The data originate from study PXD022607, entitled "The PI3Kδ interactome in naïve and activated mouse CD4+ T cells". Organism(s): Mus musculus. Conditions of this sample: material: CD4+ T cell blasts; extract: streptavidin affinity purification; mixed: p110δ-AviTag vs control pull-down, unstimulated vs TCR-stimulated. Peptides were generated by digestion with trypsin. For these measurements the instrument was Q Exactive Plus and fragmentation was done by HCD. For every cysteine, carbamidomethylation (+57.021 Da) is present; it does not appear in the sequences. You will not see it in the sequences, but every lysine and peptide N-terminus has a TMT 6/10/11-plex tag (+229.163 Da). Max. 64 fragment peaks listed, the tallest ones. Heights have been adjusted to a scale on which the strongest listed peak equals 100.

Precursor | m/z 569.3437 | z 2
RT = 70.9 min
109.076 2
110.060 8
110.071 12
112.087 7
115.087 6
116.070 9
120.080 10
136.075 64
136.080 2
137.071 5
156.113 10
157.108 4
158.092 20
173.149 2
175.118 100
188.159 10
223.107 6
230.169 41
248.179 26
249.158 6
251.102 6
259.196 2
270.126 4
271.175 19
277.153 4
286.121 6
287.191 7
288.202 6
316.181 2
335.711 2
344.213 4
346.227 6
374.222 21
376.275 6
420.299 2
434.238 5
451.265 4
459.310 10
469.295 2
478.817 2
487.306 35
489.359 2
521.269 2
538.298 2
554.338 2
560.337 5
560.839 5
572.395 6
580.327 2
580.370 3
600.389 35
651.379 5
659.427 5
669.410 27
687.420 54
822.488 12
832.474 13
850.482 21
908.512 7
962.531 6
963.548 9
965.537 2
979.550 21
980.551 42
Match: GSILSYLR
ID confidence: 0.99
Alternative assignments: none found
Calculated mass: 1136.6756 Da
Source protein: Nardilysin (Nrdc, Q8BHG1)
Species: Mus musculus
Observed mass: 1136.673 Da
Order taken from the database: none
Peak identities:
mz,ion
112.087,imm. R-NH3
136.075,imm. Y
157.108,y1-H2O+
158.092,y1-NH3+
175.118,y1+
223.107,int(SY-CO)
230.169,intact tag
249.158,int(YL-CO)
251.102,int(SY)
259.196,a1+
271.175,y2-NH3+
277.153,int(YL)
287.191,b1+
288.202,y2+
346.227,a2+
374.222,b2+
434.238,y3-NH3+
451.265,y3+
459.310,a3+
469.295,b3-H2O+
487.306,b3+
521.269,y4-NH3+
538.298,y4+
560.337,p-H2O++
560.839,p-H2O++ iso1
572.395,a4+
600.389,b4+
651.379,y5+
659.427,a5+
669.410,b5-H2O+
687.420,b5+
822.488,a6+
832.474,b6-H2O+
850.482,b6+